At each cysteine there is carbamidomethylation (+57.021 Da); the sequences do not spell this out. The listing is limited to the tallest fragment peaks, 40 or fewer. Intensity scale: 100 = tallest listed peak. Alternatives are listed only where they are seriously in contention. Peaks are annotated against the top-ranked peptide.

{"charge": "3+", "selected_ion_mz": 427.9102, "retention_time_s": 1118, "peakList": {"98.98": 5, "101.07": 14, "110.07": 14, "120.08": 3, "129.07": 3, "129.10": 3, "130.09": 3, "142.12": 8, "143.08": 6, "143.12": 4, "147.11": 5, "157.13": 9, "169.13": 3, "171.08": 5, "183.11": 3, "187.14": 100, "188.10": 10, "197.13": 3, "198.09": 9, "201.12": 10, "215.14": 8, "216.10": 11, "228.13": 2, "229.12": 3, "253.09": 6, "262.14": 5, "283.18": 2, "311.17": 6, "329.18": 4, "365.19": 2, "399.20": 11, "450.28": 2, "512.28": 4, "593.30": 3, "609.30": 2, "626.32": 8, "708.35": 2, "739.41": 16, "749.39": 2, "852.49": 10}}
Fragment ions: 147.11 y1 | 262.14 y2 | 399.20 y3 | 512.28 y4 | 626.32 y5 | 739.41 y6 | 852.49 y7 | 215.14 b2 | 329.18 b3 | 129.10 y1-H2O | 130.09 y1-NH3 | 609.30 y5-NH3 | 197.13 b2-H2O | 311.17 b3-H2O | 187.14 a2 | 188.10 internal-NT-CO | 198.09 internal-NT-H2O | 216.10 internal-NT | 228.13 internal-IN | 253.09 internal-HD | 365.19 internal-NLH | 110.07 imm H
Matches: {"TINTILNLHDK": "very high, 99%"}
Molecular formula: C56H96N16O18 | Error: -0.1 ppm

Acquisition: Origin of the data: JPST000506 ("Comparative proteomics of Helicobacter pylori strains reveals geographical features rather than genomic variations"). The sample: organism: Helicobacter pylori. Cleavage enzyme: trypsin.